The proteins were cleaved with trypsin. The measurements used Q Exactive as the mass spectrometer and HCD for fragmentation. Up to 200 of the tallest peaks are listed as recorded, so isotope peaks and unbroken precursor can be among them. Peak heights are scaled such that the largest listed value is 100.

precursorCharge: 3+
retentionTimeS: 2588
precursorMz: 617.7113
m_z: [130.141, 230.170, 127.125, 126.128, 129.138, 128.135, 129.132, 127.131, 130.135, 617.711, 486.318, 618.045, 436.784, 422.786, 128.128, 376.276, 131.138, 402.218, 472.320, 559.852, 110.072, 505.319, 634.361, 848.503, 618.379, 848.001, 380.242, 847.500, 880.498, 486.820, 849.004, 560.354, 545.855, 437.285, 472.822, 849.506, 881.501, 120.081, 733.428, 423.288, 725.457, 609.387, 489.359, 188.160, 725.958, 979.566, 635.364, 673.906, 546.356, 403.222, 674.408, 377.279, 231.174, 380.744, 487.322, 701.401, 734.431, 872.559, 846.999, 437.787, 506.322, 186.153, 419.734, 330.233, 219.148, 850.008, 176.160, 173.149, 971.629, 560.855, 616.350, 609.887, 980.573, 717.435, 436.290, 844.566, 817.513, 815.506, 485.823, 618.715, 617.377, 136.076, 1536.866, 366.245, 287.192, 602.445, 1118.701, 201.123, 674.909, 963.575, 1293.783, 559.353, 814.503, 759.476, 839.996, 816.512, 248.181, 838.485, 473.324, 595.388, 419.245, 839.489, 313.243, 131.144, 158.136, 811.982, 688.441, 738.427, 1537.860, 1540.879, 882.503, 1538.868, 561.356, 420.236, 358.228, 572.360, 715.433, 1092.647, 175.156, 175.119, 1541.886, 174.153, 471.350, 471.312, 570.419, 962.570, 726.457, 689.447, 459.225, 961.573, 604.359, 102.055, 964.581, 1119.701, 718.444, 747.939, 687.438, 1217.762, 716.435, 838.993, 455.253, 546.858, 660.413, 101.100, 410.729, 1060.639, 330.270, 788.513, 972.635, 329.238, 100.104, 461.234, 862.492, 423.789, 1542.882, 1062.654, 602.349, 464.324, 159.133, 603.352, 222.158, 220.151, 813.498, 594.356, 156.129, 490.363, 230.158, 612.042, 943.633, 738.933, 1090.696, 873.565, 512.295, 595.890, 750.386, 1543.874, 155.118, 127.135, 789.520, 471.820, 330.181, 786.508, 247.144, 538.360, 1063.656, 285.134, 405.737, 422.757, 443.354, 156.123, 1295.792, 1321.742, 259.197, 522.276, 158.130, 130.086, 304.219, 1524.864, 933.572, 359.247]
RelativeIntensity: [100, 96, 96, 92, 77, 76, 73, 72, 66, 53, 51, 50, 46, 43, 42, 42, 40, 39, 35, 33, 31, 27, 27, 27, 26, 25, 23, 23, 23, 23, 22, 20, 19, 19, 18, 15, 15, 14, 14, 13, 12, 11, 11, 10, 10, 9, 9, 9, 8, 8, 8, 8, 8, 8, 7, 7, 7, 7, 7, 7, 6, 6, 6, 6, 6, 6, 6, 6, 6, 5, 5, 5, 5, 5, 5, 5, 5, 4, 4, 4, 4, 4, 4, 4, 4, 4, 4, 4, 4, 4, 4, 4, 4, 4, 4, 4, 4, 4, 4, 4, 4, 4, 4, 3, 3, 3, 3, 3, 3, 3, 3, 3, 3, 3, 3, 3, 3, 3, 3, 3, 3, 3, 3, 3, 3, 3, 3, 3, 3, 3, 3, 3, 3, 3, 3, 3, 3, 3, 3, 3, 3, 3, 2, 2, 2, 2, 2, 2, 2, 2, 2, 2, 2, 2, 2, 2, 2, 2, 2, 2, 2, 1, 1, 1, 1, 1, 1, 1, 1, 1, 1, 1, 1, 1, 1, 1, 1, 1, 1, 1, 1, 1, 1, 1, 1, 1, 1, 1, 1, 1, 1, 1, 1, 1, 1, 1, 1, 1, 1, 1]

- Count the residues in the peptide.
  10 amino acid residues.

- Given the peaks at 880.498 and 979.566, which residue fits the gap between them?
  With a residue mass of 99.068, valine (V) matches the gap of 99.068.

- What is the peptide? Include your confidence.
  1. [TMT6plex]-GDK[TMT6plex]LVFVEEK[TMT6plex] (prob. 99%)

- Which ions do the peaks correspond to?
  102.055 (immonium E), 120.081 (immonium F), 126.128 (reporter), 127.125 (reporter), 127.131 (reporter), 127.135 (reporter), 128.128 (reporter), 128.135 (reporter), 129.132 (reporter), 129.138 (reporter), 130.135 (reporter), 130.141 (reporter), 131.138 (reporter), 131.144 (reporter), 219.148 (int(VF-CO)), 220.151 (int(VF-CO) isotope), 230.170 (cleaved tag), 231.174 (cleaved tag isotope), 247.144 (int(VF)), 259.197 (a1), 287.192 (b1), 359.247 (y1-NH3), 376.276 (y1), 377.279 (y1 isotope), 380.242 (b3++), 380.744 (b3++ isotope), 402.218 (b2), 403.222 (b2 isotope), 436.784 (b4++), 437.285 (b4++ isotope), 437.787 (b4++ 2nd isotope), 443.354 (int(K[TMT6plex]L-CO)), 471.350 (int(K[TMT6plex]L)), 486.318 (b5++), 486.820 (b5++ isotope), 487.322 (b5++ 2nd isotope), 505.319 (y2), 506.322 (y2 isotope), 559.852 (b6++), 560.354 (b6++ isotope), 560.855 (b6++ 2nd isotope), 561.356 (b6++ 3rd isotope), 570.419 (int(K[TMT6plex]LV)), 609.387 (b7++), 609.887 (b7++ isotope), 612.042 (precursor-NH3+++), 616.350 (y3-H2O), 617.711 (precursor+++), 618.045 (precursor+++ isotope), 618.379 (precursor+++ 2nd isotope), 618.715 (precursor+++ 3rd isotope), 634.361 (y3), 635.364 (y3 isotope), 673.906 (b8++), 674.408 (b8++ isotope), 674.909 (b8++ 2nd isotope), 725.457 (y8++), 725.958 (y8++ isotope), 726.457 (y8++ 2nd isotope), 733.428 (y4), 734.431 (y4 isotope), 738.427 (b9++), 738.933 (b9++ isotope), 759.476 (b3), 844.566 (a4), 862.492 (y5-H2O), 872.559 (b4), 873.565 (b4 isotope), 880.498 (y5), 881.501 (y5 isotope), 882.503 (y5 2nd isotope), 943.633 (a5), 971.629 (b5), 972.635 (b5 isotope), 979.566 (y6), 980.573 (y6 isotope), 1090.696 (a6), 1092.647 (y7), 1118.701 (b6), 1119.701 (b6 isotope), 1217.762 (b7)

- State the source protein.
  Sentrin-specific protease 8 (Senp8, Q9D2Z4), residues 144 to 153.

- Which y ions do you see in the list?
  y1, y2, y3, y4, y5, y6, y7 and y8.